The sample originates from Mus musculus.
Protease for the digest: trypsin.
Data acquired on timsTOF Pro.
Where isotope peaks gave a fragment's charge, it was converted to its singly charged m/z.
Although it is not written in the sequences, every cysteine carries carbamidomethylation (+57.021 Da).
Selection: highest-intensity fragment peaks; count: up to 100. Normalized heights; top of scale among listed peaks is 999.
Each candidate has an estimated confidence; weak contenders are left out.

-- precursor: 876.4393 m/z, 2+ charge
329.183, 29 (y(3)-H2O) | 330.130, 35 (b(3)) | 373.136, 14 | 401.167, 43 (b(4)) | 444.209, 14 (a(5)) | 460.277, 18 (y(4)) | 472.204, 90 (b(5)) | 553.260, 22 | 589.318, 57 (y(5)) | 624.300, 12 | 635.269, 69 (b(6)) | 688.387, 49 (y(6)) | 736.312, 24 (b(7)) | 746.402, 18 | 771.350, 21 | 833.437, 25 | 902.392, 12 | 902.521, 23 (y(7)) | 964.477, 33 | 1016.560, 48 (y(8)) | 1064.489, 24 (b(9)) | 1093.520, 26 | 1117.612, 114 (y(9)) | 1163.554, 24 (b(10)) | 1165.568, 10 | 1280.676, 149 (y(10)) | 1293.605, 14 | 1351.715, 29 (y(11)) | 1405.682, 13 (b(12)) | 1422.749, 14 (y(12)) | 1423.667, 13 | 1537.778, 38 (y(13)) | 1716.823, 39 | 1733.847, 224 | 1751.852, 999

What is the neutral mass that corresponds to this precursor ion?
Computed: 1750.864 Da. Method: (m/z − 1.00728) × 2.

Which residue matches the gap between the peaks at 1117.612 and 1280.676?
Difference 163.064, in line with tyrosine (Y) (residue mass 163.063).

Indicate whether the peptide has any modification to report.
Yes, the peptide has hydroxyisobutyrylation on K9.

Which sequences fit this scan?
* DVDAAYTNK(+86.04)VELEAK: highly likely

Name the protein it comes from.
Keratin, type II cytoskeletal 7 (Krt7, Q9DCV7), residues 194 to 208.